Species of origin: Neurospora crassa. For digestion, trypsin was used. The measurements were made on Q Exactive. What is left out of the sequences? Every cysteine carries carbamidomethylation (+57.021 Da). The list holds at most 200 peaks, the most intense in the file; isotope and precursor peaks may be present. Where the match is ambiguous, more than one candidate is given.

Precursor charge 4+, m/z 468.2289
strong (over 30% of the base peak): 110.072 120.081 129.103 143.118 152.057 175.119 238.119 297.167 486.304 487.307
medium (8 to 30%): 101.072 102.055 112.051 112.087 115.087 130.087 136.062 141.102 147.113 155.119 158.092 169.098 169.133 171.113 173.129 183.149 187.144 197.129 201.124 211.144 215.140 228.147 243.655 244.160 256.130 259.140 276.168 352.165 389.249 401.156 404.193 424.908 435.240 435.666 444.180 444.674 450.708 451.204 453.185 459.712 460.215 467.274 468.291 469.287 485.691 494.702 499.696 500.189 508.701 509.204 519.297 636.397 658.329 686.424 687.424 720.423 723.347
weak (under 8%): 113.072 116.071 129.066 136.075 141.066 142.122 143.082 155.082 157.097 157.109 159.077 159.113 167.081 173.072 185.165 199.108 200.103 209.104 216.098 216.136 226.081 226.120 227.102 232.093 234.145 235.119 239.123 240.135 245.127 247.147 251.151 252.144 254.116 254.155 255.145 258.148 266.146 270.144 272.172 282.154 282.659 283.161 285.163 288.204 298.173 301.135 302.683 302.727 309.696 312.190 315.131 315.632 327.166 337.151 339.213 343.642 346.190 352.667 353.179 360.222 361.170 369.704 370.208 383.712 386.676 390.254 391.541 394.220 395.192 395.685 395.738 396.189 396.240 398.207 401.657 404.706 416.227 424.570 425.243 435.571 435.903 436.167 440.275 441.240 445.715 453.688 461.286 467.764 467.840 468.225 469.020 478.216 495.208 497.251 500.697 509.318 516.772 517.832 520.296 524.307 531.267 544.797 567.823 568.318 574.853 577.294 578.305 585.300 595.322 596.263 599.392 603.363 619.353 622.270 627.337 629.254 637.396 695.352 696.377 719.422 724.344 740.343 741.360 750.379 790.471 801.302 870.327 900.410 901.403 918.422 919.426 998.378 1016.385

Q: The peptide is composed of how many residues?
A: Length: 17 residues.

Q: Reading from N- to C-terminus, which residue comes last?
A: The residue is arginine (R).

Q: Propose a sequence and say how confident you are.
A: RAS(ph)PHGDSQPASIPITR
Est. probability: 99%

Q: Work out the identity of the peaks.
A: 486.304 (y4), 175.119 (y1), 110.072 (H immonium), 238.119 (internal PAS-H2O), 487.307 (y4 M+1), 297.167 (b3-H3PO4), 499.696 (b9-H2O++), 243.655 (y4++), 686.424 (y6), 508.701 (b9++), 468.291 (y4-H2O), 401.156 (b7++), 389.249 (y3), 459.712 (b9-H3PO4++), 101.072 (Q immonium), 228.147 (b2), 259.140 (y2-NH3), 444.674 (b8++), 435.666 (b8-H2O++), 112.087 (R-NH3 immonium), 158.092 (y1-NH3), 460.215 (b9-H3PO4++ M+1), 352.165 (b7-H3PO4++), 276.168 (y2), 500.189 (b9-NH3++), 509.204 (b9++ M+1), 256.130 (internal PAS), 687.424 (y6 M+1), 918.422 (b9-H3PO4), 395.685 (b8-H3PO4++), 312.190 (internal PIT), 870.327 (b8-H2O), 315.131 (b5++), 401.657 (b7++ M+1), 157.109 (y1-H2O), 629.254 (b5), 1016.385 (b9), 436.167 (b8-H2O++ M+1), 352.667 (b7-H3PO4++ M+1), 298.173 (b3-H3PO4 M+1), 599.392 (y5), 394.220 (b4-H3PO4), 390.254 (y3 M+1), 998.378 (b9-H2O), 239.123 (internal PAS-H2O M+1), 396.189 (b8-H3PO4++ M+1), 801.302 (b7), 266.146 (b5-H3PO4++), 343.642 (b6++), 315.632 (b5++ M+1), 919.426 (b9-H3PO4 M+1)

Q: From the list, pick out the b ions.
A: b2, b5, b6, b7, b8 and b9.